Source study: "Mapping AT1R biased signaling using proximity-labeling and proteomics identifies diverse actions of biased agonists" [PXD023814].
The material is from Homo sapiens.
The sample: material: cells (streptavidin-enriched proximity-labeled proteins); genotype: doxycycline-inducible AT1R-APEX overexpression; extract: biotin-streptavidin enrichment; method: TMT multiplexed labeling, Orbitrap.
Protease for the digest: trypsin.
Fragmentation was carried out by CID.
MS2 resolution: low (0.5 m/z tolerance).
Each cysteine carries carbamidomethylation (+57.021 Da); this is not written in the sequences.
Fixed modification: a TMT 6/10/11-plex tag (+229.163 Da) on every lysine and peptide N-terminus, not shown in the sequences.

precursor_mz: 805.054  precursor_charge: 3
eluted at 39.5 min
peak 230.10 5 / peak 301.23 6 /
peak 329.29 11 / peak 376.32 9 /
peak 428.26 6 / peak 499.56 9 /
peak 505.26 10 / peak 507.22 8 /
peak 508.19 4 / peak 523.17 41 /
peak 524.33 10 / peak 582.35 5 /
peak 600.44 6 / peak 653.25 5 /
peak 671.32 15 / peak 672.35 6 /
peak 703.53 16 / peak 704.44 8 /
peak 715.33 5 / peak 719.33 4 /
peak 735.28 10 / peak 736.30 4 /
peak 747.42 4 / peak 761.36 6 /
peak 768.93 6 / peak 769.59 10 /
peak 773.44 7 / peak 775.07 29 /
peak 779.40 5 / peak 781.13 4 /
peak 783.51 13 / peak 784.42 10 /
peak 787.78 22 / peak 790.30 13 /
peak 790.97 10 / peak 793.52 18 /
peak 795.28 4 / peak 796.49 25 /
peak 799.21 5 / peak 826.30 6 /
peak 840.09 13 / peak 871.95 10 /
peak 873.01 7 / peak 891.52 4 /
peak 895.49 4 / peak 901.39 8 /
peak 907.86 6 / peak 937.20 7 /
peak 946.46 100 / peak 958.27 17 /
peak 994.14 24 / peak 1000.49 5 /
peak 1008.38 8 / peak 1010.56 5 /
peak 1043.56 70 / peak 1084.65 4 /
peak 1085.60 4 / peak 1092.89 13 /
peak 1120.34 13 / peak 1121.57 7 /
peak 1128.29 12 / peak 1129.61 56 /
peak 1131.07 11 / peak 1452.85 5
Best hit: VVATAPGCGVIECIPDCTSR and a sodium ion in place of a proton (+21.982 Da), position not fixed by the fragments
Assignment confidence: 0.90
Not ruled out: none in contention
Observed mass: 2412.140 Da
What each peak is:
a1: 301.23
b1: 329.29
b2: 428.26
y4: 523.17
y4 13C: 524.33
b4-18: 582.35
b4: 600.44
b5: 671.32
b5 13C: 672.35
b12^2+: 703.53
y6: 735.28
y6 13C: 736.30
b13^2+: 783.51
p-18^3+: 799.21
b14^2+: 840.09
y15^2+: 871.95
b16^2+: 946.46
y17^2+: 958.27
y8: 1008.38
b19^2+: 1120.34